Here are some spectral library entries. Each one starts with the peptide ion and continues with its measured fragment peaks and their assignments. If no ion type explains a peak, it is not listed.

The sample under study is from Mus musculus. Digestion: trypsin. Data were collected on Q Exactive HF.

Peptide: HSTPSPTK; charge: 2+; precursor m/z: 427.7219
<pre>
130.087|62.1 y1-NH3
147.113|85.1 y1
171.113|23.7 internal TP-CO
197.103|26.3 a2
199.108|21.7 internal TP
207.088|50.7 b2-H2O
225.098|81.3 b2
248.161|29.5 y2
308.135|31.4 b3-H2O
326.146|23.7 b3
327.203|20.3 y3-H2O
345.213|100.0 y3
418.718|41.0 parent-H2O^2
492.221|72.7 b5-H2O
510.231|76.2 b5
511.286|12.9 y5-H2O
529.299|65.8 y5
612.335|18.6 y6-H2O
630.346|43.0 y6
690.321|12.2 b7-H2O
699.366|10.9 y7-H2O
717.378|88.6 y7
</pre>
Match confidence: confident

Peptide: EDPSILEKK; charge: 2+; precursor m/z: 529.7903
<pre>
130.086|20.5 y1-NH3
147.113|35.1 y1
157.097|25.3 internal PS-CO
185.092|30.8 internal PS
217.082|22.2 a2
227.066|34.7 b2-H2O
240.134|24.3 internal EK-H2O
245.077|14.3 b2
258.145|8.5 internal EK
275.207|52.9 y2
280.165|15.1 internal PSI-H2O
298.176|16.2 internal PSI
324.119|5.3 b3-H2O
386.238|15.2 y3-H2O
398.749|9.8 y7-H2O^2
404.249|15.5 y3
407.754|100.0 y7^2
411.149|11.4 b4-H2O
517.334|51.2 y4
540.302|18.3 internal PSILE
630.418|31.9 y5
668.397|8.2 internal PSILEK
717.450|51.6 y6
796.491|4.7 y7-H2O
814.502|64.4 y7
</pre>
Match confidence: confident

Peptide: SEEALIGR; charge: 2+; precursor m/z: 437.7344
<pre>
158.092|6.3 y1-NH3
175.118|21.9 y1
189.086|73.0 a2
201.086|6.9 internal EA
215.113|8.0 y2-NH3
217.081|56.1 b2
232.139|31.0 y2
314.169|8.9 internal EAL
328.112|5.0 b3-H2O
328.196|7.2 y3-NH3
345.223|33.9 y3
346.123|12.5 b3
399.148|3.6 b4-H2O
417.159|5.6 b4
458.306|35.1 y4
529.343|65.9 y5
640.375|14.9 y6-H2O
658.385|100.0 y6
769.416|4.5 y7-H2O
787.428|2.2 y7
</pre>
Match confidence: confident

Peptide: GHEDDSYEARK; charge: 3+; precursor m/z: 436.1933
<pre>
130.086|8.9 y1-NH3
136.075|100.0 imm Y
147.113|11.3 y1
167.092|15.1 a2
195.087|40.8 b2
243.144|7.2 y4-H2O^2
303.213|5.7 y2
324.129|10.0 b3
357.187|7.6 internal EAR
374.250|42.6 y3
377.196|6.6 y6^2
439.156|8.7 b4
485.282|16.1 y4-H2O
503.293|69.5 y4
547.738|4.5 y9-H2O^2
554.182|14.7 b5
613.220|6.0 a6
623.204|16.7 b6-H2O
641.215|30.0 b6
666.356|17.0 y5
753.387|5.8 y6
786.267|3.4 b7-H2O
</pre>
Match confidence: confident

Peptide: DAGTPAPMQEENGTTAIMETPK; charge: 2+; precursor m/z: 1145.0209
<pre>
159.076|32.6 a2
169.096|17.5 internal PA
187.071|39.4 b2
201.105|19.9 internal PM-CO
226.154|15.3 y2-H2O
229.099|24.6 internal PM
244.092|32.0 b3
244.165|73.1 y2
317.144|18.0 a4
327.129|36.9 b4-H2O
345.139|57.4 b4
345.211|48.5 y3
357.158|48.6 internal PMQ
424.180|21.7 b5-H2O
474.255|26.3 y4
486.201|34.8 internal PMQE
495.217|52.9 b6-H2O
605.294|52.2 y5
615.242|26.7 internal PMQEE
718.374|25.2 y6
771.406|16.9 y7-H2O
880.393|27.9 y16-NH3^2
888.906|61.1 y16^2
889.406|100.0 y16^2 M+1
890.461|35.9 y8
972.951|29.0 y18^2
1048.532|60.2 y10
1162.572|33.0 y11
1163.566|42.4 y11 M+1
1291.615|21.9 y12
1420.669|30.6 y13
1776.812|73.5 y16
</pre>
Match confidence: confident

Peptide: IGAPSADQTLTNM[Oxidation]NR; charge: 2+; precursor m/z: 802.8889
<pre>
157.097|16.9 internal PS-CO
167.081|9.5 internal PS-H2O
169.097|7.0 internal AP
171.112|43.5 b2
175.119|15.7 y1
185.092|34.3 internal PS
238.118|21.0 internal APS-H2O
242.149|12.9 b3
256.129|22.1 internal APS
289.161|9.3 y2
371.155|46.6 internal PSAD
436.195|10.1 y3
486.243|8.1 y4-CH4SO
499.213|15.6 internal PSADQ
550.240|24.9 y4
587.288|28.4 y5-CH4SO
594.289|6.2 b7-H2O
612.299|9.9 b7
650.316|33.3 y12-CH4SO^2
651.287|63.1 y5
673.311|17.1 y12-H2O^2
682.316|100.0 y12^2
700.375|12.8 y6-CH4SO
717.834|10.4 y13^2
764.370|45.9 y6
865.419|63.5 y7
929.478|26.8 y8-CH4SO
976.450|14.6 y8-NH3
993.475|43.8 y8
1044.504|40.4 y9-CH4SO
1091.474|7.5 y9-NH3
1108.505|44.5 y9
1115.543|18.8 y10-CH4SO
1179.537|34.2 y10
1202.575|24.2 y11-CH4SO
1266.572|40.5 y11
1299.625|25.5 y12-CH4SO
1363.625|28.8 y12
</pre>
Match confidence: confident